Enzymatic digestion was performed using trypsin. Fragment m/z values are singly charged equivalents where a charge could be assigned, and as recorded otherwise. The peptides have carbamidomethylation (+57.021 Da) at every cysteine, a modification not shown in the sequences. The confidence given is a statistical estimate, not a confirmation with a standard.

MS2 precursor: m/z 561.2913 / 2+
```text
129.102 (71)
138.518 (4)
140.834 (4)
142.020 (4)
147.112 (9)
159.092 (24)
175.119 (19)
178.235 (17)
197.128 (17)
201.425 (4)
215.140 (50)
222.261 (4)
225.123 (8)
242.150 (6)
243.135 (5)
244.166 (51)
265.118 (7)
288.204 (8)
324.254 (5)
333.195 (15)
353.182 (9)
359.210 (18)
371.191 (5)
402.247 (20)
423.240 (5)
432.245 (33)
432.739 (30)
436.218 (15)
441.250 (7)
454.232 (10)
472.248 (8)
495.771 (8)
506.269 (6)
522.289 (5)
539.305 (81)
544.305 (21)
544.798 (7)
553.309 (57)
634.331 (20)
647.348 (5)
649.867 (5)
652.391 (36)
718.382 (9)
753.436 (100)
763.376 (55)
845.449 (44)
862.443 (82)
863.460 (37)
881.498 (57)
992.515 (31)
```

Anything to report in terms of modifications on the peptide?
No modifications to list.

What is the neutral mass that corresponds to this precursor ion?
M = (m/z − 1.00728) × 2 = 1120.568 Da.

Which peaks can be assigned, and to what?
{"175.12": "y(1) +R", "506.27": "y(4) +FSP", "634.33": "y(5) +Q", "862.44": "y(7) +VE", "495.77": "y(8) 2+ +K", "359.21": "b(3) +MKV", "763.38": "b(6) +EQF"}

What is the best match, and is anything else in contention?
{"MKVEQFSPR": "very strong, 99%"}